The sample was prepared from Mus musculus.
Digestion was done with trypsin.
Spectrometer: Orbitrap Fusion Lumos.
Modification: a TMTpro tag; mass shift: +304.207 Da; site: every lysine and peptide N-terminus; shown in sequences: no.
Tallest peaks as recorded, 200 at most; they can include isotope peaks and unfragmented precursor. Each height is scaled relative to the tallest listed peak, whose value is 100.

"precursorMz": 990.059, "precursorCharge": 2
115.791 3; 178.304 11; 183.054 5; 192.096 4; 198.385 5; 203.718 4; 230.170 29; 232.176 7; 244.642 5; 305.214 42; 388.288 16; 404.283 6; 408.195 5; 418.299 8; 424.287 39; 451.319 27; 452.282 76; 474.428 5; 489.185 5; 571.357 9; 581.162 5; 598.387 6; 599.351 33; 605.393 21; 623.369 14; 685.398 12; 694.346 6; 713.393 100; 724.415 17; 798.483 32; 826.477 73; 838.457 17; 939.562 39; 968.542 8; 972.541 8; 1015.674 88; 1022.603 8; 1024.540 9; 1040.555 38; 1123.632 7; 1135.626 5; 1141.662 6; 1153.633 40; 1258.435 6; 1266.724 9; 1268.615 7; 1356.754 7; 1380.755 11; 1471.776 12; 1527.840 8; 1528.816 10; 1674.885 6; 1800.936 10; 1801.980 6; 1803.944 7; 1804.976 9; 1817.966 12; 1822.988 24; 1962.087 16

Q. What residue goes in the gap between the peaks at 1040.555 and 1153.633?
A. The peaks are 113.078 apart, matching leucine or isoleucine (L/I) with residue mass 113.084.

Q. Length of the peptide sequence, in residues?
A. Residue count: 12.

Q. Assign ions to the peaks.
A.
m/z 305.214: whole tag
m/z 424.287: a1
m/z 451.319: y1
m/z 452.282: b1
m/z 571.357: a2
m/z 599.351: b2
m/z 623.369: y3
m/z 685.398: a3
m/z 713.393: b3
m/z 724.415: y4
m/z 798.483: a4
m/z 826.477: b4
m/z 838.457: y5
m/z 939.562: b5
m/z 1022.603: b6-H2O
m/z 1040.555: y7
m/z 1135.626: y8-H2O
m/z 1141.662: b7
m/z 1153.633: y8
m/z 1266.724: y9
m/z 1356.754: b9
m/z 1380.755: y10
m/z 1471.776: b10
m/z 1527.840: y11

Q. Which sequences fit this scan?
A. FFNILTTNTDGK [99%]

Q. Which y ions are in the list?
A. y1, y3, y4, y5, y7, y8, y9, y10 and y11.

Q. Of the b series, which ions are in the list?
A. b1, b2, b3, b4, b5, b7, b9 and b10.

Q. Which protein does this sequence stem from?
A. Gamma-glutamyl hydrolase (Ggh, Q9Z0L8), residues 212 to 223.